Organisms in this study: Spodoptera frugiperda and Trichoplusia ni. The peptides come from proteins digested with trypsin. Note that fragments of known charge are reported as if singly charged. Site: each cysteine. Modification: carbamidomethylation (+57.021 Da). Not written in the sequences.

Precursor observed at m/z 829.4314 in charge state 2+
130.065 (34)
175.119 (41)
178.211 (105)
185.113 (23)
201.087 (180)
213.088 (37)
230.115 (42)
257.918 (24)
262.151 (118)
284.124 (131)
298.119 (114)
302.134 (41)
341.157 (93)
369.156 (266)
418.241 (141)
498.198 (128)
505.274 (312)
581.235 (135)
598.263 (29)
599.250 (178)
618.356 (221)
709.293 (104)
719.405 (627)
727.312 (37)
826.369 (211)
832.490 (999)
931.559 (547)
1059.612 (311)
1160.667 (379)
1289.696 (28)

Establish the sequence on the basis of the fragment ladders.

From precursor m/z 829.4314 and charge 2+, the neutral mass comes to 1656.848 Da.

y fragments, read from the C-terminus, starting with one water and one proton (19.018):
y1 175.119: +156.101 = R
y2 262.151: +87.032 = S
y ion 418.241: +156.090 = tentatively R, or G + V, order unknown
y ion 505.274: +87.033 = S
y ion 618.356: +113.082 = L/I
y ion 719.405: +101.049 = T
y ion 832.490: +113.085 = L/I
y ion 931.559: +99.069 = V
y ion 1059.612: +128.053 = Q
y ion 1160.667: +101.055 = T
y ion 1289.696: +129.029 = E
How far from the last y ion to MH+? 368.16 = a stretch that the mass alone does not identify

The b ions, taken from the N-terminus, build up from a proton (1.007):
b ion 298.119: +297.112 = a stretch that the mass alone does not identify
b ion 369.156: +71.037 = A
b ion 498.198: +129.042 = E
b ion 599.250: +101.052 = T
b ion 727.312: +128.062 = Q
b ion 826.369: +99.057 = V

Sequence with mass gaps: (297.112 Da)AETQVLTLS(156.090 Da)SR. Read L as L or I.

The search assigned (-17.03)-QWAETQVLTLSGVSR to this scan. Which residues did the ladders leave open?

Gap 297.112 -> (-17.03)-QW (297.111)
Gap 156.090 -> GV (156.090)
Total: 1656.847 Da calculated, 1656.848 Da from the precursor.

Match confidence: 0.99
Ion assignments: {"y(1)": 175.119, "int(AE)": 201.087, "int(TQ)": 230.115, "y(2)": 262.151, "int(AET-H2O)": 284.124, "b(2)": 298.119, "int(AET)": 302.134, "a(3)": 341.157, "b(3)": 369.156, "y(4)": 418.241, "b(4)": 498.198, "y(5)": 505.274, "b(5)-H2O": 581.235, "b(5)": 599.250, "y(6)": 618.356, "b(6)-H2O": 709.293, "y(7)": 719.405, "b(6)": 727.312, "b(7)": 826.369, "y(8)": 832.490, "y(9)": 931.559, "y(10)": 1059.612, "y(11)": 1160.667, "y(12)": 1289.696}